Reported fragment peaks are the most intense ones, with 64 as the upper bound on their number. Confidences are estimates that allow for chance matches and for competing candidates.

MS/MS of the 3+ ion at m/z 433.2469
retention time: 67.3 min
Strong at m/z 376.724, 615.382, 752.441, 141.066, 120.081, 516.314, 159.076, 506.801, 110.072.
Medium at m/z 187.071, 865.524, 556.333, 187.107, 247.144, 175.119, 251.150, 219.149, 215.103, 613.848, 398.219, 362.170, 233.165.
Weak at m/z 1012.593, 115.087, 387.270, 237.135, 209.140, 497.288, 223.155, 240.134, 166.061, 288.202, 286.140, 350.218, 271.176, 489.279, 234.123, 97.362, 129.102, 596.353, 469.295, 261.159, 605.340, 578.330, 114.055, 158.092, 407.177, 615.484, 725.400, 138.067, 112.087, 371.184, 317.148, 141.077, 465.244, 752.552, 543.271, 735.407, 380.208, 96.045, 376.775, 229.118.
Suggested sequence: ADVFLHVEVLR
Confidence: very strong, 99%
Alternative assignments: none in contention
Modified residues: none
Chemical formula: C60H96N16O16
Monoisotopic mass: 1296.7190 Da
Error: -0.1 ppm
Explained intensity: 86%
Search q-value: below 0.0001
Protein: Cold-shock DNA-binding protein family (Pden_0859, A1B0C7)
Protein positions: 127-137
Observed mass: 1296.719 Da
Order taken from the database: none
Peaks accounted for:
- y6++, 376.724
- y5, 615.382
- y6, 752.441
- imm(F), 120.081
- y4, 516.314
- a2, 159.076
- y8++, 506.801
- imm(H), 110.072
- b2, 187.071
- y7, 865.524
- y9++, 556.333
- int. DV-CO, 187.107
- int. VF, 247.144
- y1, 175.119
- int. LH, 251.150
- int. VF-CO, 219.149
- int. DV, 215.103
- y10++, 613.848
- int. FLH, 398.219
- int. DVF, 362.170
- int. FL-CO, 233.165
- y8, 1012.593
- y3, 387.270
- int. HV, 237.135
- int. HV-CO, 209.140
- int. VFLH, 497.288
- int. LH-CO, 223.155
- y2, 288.202
- b3, 286.140
- int. LHV, 350.218
- y2-NH3, 271.176
- int. FL, 261.159
- y10-NH3++, 605.340
- y1-NH3, 158.092
- imm(R-NH3), 112.087
- int. HVEV, 465.244
- int. VE, 229.118

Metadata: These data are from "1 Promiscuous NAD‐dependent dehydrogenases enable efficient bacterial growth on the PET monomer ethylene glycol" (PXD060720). Sampled organism(s): Paracoccus denitrificans SD1. Recorded for this sample: material: cells. The peptides result from digestion with trypsin. Fragmentation: HCD; instrument: Orbitrap Exploris 480.